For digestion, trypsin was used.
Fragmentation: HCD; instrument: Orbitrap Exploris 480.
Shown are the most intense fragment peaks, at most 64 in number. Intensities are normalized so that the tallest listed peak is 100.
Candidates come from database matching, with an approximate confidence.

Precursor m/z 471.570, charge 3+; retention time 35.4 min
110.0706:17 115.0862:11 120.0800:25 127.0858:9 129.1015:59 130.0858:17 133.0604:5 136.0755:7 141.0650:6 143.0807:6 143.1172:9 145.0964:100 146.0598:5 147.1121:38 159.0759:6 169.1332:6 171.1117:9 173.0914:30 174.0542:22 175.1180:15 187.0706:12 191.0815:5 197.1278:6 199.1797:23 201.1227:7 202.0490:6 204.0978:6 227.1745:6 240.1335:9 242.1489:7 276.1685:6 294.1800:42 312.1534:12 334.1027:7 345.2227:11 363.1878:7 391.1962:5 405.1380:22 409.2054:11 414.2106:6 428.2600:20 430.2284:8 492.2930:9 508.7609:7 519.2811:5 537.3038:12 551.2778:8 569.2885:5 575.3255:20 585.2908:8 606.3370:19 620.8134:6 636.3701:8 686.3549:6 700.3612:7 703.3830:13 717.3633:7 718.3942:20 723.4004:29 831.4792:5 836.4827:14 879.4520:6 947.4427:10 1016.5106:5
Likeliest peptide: TAADW(+31.99)LSVKDFK - 0.85
Mods: dioxidation on W5
Calculated mass: 1411.6983 Da
Explained intensity: 51%
Backbone bonds with an ion: 9 of 11
Stretches of unproven order: T1-A2, D4-W5
Fragment assignments:
imm(F)	120.0800
y(1)-H2O	129.1015
y(1)-NH3	130.0858
a(2)	145.0964
y(1)	147.1121
b(2)	173.0914
y(2)-H2O	276.1685
y(2)	294.1800
y(3)-H2O	391.1962
internal ADW(+31.99)	405.1380
y(3)	409.2054
y(10)³⁺	414.2106
internal SVKD	430.2284
y(4)	537.3038
y(9)²⁺	585.2908
y(10)²⁺	620.8134
y(5)	636.3701
y(6)	723.4004
y(7)	836.4827